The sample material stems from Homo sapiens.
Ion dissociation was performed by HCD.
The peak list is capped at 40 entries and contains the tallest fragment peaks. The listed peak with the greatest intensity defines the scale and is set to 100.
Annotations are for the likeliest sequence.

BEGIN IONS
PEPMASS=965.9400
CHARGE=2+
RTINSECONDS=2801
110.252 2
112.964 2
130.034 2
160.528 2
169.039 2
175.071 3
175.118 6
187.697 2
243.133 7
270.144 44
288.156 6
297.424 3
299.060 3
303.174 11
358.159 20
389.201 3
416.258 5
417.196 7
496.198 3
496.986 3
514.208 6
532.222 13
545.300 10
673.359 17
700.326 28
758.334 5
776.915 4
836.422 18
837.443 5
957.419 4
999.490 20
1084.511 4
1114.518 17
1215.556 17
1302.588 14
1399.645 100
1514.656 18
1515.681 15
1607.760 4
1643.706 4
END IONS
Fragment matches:
1399.65 → y11
270.14 → b3-H2O
700.33 → y11^2+
999.49 → y7
358.16 → internal-LED
836.42 → y6
1514.66 → y12
1215.56 → y9
1114.52 → y8
673.36 → y5
1302.59 → y10
532.22 → b5
303.17 → y2
545.30 → y4
417.20 → b4
243.13 → internal-LE
288.16 → b3
175.12 → y1
514.21 → b5-H2O
416.26 → y3
957.42 → p-NH3^2+
1643.71 → y13
389.20 → a4
175.07 → b2
Shortlist:
- SSLEDPSTDYYQELQR - firm, 99%
Formula: C82H123N21O33
Theoretical neutral mass: 1929.8592 Da
Bonds covered: 14 of 15
Protein: Mucin-1 (MUC1, P15941)
Location: 1056-1071
Measured neutral mass: 1929.865 Da